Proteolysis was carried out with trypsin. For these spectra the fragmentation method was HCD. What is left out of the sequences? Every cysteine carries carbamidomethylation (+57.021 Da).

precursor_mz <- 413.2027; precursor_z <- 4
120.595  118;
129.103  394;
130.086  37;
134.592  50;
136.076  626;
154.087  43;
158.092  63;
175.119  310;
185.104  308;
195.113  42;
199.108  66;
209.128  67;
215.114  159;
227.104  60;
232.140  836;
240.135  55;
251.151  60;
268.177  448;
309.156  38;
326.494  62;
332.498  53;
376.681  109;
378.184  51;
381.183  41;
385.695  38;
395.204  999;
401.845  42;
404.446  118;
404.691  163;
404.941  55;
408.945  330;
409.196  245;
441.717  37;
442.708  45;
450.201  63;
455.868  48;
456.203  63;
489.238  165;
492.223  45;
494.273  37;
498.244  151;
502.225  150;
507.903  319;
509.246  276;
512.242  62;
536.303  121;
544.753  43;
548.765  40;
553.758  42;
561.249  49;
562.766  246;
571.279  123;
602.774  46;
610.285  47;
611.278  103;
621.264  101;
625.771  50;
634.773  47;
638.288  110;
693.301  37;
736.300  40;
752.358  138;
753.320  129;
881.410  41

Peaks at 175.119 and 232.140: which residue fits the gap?
The gap is 57.021, which matches glycine (G), residue mass 57.021.

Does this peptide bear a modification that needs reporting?
No modification to report.

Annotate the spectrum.
y3	395.204
y2	232.140
Y immonium	136.076
b2-NH3	268.177
parent-NH3 4+	408.945
y12 3+	507.903
y1	175.119
y4	509.246
b9-NH3 2+	562.766
parent-NH3 4+ 13C	409.196
y2-NH3	215.114
b8-NH3 2+	498.244
b6-NH3	752.358
y6	753.320
b9 2+	571.279
y5	638.288
b6-NH3 2+	376.681
y5-NH3	621.264
int(PE-CO)	199.108
y11 3+ 13C	456.203
y1-NH3	158.092
int(PE)	227.104
b2-NH3 2+	134.592
y10-H2O 2+	625.771
y9-H2O 2+	561.249
y11 3+	455.868
y10 2+	634.773
y4-NH3	492.223
b9 3+	381.183
y7	881.410
b4-NH3	494.273

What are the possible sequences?
KRPEEEKDENYGR
Probability: 0.99
Competing matches: nothing close

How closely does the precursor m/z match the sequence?
Error in ppm: +0.7 (calculated m/z 413.2024).

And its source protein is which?
Sciellin (SCEL, O95171), residues 48 to 60.